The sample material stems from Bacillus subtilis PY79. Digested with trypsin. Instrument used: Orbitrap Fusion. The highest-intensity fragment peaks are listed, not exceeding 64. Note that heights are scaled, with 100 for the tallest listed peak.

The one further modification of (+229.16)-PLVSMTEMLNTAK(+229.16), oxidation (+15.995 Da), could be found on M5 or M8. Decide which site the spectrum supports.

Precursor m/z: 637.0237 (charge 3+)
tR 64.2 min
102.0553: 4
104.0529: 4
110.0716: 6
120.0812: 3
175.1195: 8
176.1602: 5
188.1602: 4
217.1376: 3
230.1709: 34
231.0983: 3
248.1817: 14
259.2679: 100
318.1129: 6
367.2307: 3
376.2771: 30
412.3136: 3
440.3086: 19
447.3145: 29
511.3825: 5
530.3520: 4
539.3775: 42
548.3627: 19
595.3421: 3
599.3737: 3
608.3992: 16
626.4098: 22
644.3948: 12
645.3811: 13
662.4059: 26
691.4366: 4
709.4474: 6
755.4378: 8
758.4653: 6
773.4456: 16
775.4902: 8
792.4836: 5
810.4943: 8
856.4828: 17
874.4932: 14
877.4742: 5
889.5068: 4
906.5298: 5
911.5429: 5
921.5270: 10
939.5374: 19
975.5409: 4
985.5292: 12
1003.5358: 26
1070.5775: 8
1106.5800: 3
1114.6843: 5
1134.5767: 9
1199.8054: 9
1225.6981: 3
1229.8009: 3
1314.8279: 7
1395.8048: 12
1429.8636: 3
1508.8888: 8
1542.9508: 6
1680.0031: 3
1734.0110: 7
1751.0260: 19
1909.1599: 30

Supporting ion data: b5 at 773.4456, b6 at 874.4932 and b7 at 1003.5358. Fit: M5, not M8. Modification site M5, peptide (+229.16)-PLVSM(+15.99)TEMLNTAK(+229.16).

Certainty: very high
Matched peaks: imm E 102.06, imm M 104.05, whole tag 230.17, internal-TE 231.10, y1 376.28, a2 412.31, b2 440.31, y2 447.31, a3 511.38, y3-H2O 530.35, b3 539.38, y3 548.36, b4-H2O 608.40, b4 626.41, y4-H2O 644.39, y4-NH3 645.38, y4 662.41, b5-CH4SO 709.45, b5-H2O 755.44, y5-NH3 758.47, b5 773.45, y5 775.49, b6-CH4SO 810.49, b6-H2O 856.48, b6 874.49, y6-NH3 889.51, y6 906.53, b7-CH4SO 939.54, a7 975.54, b7-H2O 985.53, b7 1003.54, b8-CH4SO 1070.58, a8 1106.58, b8 1134.58